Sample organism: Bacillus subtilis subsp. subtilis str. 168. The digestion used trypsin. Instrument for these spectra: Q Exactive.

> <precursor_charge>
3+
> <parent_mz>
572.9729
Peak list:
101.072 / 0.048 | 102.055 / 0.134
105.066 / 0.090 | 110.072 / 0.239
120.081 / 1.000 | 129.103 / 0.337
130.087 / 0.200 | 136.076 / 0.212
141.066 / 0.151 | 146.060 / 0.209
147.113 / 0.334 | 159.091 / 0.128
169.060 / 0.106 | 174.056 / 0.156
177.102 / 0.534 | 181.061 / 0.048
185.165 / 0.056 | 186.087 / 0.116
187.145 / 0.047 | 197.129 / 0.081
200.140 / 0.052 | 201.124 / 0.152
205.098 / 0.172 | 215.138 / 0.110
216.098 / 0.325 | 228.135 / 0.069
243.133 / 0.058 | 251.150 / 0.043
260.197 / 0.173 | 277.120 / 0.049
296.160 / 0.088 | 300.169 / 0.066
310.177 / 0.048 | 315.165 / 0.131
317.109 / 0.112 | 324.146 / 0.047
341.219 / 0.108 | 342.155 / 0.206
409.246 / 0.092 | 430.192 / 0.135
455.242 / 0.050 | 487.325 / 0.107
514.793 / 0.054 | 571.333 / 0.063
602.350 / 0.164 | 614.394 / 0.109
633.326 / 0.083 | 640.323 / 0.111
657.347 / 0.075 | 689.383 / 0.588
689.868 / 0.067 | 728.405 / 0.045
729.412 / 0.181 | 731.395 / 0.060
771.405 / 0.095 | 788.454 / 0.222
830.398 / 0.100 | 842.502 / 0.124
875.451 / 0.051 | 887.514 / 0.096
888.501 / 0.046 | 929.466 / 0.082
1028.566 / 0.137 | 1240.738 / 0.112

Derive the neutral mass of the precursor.
1715.897 Da, from (m/z − 1.00728) × 3.

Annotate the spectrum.
y1 +K at 147.113 | y2 +L at 260.197 | y3^2+ +L at 187.145 | y4 +N at 487.325 | y5 +D at 602.350 | y6 +S at 689.383 | y7 +V at 788.454 | y8 +V at 887.514 | b2 +AN at 186.087 | b6 at 640.323 | b7 +W[+3.9949] at 830.398 | b8 +V at 929.466 | y1-H2O at 129.103 | y1-NH3 at 130.087 | b2-NH3 at 169.060 | int. GF-CO at 177.102 | int. NL-CO at 200.140 | int. GF at 205.098 | int. NL at 228.135 | int. HL at 251.150 | int. SDN at 317.109 | int. NLL at 341.219 | int. GFH at 342.155 | int. SDNL at 430.192 | int. GFHL at 455.242 | imm H at 110.072 | imm F at 120.081 | imm W at 159.091

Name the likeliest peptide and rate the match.
ANGFHLW[+3.9949]VVSDNLLK
Confidence in the match: 90%

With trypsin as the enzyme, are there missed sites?
None present.

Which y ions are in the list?
y1, y2, y3, y4, y5, y6, y7 and y8.

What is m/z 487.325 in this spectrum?
Identity of m/z 487.325: y4 - the last 4 residues (NLLK), charge 1+.

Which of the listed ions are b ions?
b2, b6, b7 and b8.